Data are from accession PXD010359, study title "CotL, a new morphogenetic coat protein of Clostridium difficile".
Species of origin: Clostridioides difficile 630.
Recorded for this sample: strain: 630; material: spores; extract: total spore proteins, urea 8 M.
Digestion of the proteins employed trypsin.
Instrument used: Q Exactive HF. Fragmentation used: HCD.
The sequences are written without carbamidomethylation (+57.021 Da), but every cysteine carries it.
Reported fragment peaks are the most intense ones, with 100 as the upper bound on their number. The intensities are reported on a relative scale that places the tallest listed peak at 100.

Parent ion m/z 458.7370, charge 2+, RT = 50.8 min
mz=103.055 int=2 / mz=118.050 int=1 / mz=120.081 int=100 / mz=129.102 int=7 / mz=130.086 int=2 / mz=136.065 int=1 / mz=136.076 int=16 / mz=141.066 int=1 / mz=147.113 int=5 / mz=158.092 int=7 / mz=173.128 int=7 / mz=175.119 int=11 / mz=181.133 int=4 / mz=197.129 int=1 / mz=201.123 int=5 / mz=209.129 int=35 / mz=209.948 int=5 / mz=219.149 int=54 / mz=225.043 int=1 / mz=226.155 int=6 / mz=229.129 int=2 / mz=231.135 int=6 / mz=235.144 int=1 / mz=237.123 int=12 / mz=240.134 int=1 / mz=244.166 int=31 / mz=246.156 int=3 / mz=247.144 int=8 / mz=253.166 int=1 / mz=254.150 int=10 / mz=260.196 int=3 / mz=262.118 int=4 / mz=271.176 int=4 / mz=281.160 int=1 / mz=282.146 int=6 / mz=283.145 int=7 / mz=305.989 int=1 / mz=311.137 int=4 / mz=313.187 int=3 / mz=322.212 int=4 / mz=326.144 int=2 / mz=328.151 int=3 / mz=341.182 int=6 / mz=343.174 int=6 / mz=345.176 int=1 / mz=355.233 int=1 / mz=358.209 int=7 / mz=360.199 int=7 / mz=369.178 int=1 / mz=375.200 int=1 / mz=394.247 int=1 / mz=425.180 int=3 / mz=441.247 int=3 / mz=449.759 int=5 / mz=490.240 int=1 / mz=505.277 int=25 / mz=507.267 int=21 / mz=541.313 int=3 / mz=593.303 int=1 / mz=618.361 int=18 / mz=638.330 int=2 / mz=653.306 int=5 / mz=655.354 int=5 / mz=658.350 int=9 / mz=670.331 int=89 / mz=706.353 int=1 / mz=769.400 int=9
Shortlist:
1. FVYFNAR	0.99
Mods: none
Chemical formula: C45H61N11O10
Precursor mass error: -0.9 ppm
Cleavages seen: 6 of 6
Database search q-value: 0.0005
Source protein: NADP-dependent deshydrogenase (CD630_00650, Q18CF0)
Species: Clostridioides difficile
Measured neutral mass: 915.459 Da
Stretches of unproven order: none
Assignments: 175.119 y1+; 246.156 y2+; 360.199 y3+; 507.267 y4+; 670.331 y5+; 769.400 y6+; 247.144 b2+; 158.092 y1-NH3+; 229.129 y2-NH3+; 343.174 y3-NH3+; 490.240 y4-NH3+; 653.306 b5-H2O+; 219.149 a2+; 262.118 internal FN; 283.145 internal YF-CO; 311.137 internal YF; 425.180 internal YFN; 120.081 Imm-F; 136.076 Imm-Y